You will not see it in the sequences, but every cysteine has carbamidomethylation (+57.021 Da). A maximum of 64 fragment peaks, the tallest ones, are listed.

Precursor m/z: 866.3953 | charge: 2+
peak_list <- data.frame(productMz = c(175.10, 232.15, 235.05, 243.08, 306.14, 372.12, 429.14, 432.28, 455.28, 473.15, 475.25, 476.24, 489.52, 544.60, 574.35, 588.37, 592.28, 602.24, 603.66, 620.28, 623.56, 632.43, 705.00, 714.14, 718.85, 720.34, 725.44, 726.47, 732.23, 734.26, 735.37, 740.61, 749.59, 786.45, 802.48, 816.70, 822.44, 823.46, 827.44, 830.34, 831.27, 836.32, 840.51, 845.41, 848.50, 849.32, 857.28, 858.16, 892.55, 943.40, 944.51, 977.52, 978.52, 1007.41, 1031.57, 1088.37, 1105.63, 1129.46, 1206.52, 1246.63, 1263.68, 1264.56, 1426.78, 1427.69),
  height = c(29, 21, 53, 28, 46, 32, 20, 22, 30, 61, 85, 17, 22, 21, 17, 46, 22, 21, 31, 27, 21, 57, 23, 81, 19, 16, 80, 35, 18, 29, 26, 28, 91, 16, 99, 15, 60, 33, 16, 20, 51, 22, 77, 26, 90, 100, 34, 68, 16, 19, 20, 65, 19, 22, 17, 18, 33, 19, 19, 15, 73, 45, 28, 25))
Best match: AYAYGTQHDHLGGEGR
Confidence: 99%
Formula: C74H106N24O25
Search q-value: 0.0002
Neutral mass: 1730.776 Da
Order taken from the database: G12-E14
What each peak is: 175.10 = y1; 232.15 = y2; 235.05 = b2; 306.14 = b3; 475.25 = y5; 476.24 = y5 iso1; 489.52 = y9 2+; 588.37 = y6; 632.43 = y12 2+; 705.00 = y13-H2O 2+; 714.14 = y13 2+; 725.44 = y7; 726.47 = y7 iso1; 749.59 = y14 2+; 831.27 = y15 2+; 840.51 = y8; 857.28 = p-H2O 2+; 892.55 = b8; 977.52 = y9; 978.52 = y9 iso1; 1007.41 = b9; 1105.63 = y10; 1206.52 = y11; 1246.63 = y12-NH3; 1263.68 = y12; 1264.56 = y12 iso1; 1426.78 = y13; 1427.69 = y13 iso1

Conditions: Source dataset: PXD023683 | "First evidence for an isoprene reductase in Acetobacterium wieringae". Sample details: organism: enrichment culture (Acetobacterium wieringae and Comamonas sp.); material: cells; medium: H2/bicarbonate minimal medium; treatment: isoprene; time: 10 days. Digestion of the proteins employed trypsin. Fragment spectra were generated by HCD and measured on Orbitrap Fusion Lumos. The fragment scans are low resolution (about ±0.5 m/z).